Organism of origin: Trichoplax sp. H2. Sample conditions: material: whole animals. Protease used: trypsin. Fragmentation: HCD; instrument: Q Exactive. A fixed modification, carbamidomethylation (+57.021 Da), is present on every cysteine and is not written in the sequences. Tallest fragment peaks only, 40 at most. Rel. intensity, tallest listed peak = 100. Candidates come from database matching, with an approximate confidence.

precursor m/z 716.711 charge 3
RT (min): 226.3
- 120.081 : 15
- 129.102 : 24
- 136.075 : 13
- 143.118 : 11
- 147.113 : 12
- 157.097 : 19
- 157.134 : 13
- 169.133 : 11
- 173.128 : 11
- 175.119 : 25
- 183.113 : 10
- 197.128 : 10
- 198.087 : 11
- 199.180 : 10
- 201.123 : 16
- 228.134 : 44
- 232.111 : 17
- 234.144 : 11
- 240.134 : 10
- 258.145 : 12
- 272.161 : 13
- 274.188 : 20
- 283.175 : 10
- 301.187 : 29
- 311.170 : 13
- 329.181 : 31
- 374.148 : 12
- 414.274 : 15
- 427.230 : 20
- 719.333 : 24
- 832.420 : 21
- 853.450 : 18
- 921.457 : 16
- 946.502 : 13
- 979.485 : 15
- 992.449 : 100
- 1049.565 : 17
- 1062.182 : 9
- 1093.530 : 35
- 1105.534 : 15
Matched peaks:
y1+	175.119
y7+	853.450
y7++	427.230
y9+	1049.565
a2+	157.134
Putative peptide: IAEETVVEEVPVPQEPVQR
Certainty: 60%
Probably mixed in: GVAINFLTNDDVR [z=2] - b2+ 157.097, b3+ 228.134, y2+ 274.188, y6+ 719.333, y7+ 832.420, y8+ 979.485, y9+ 1093.530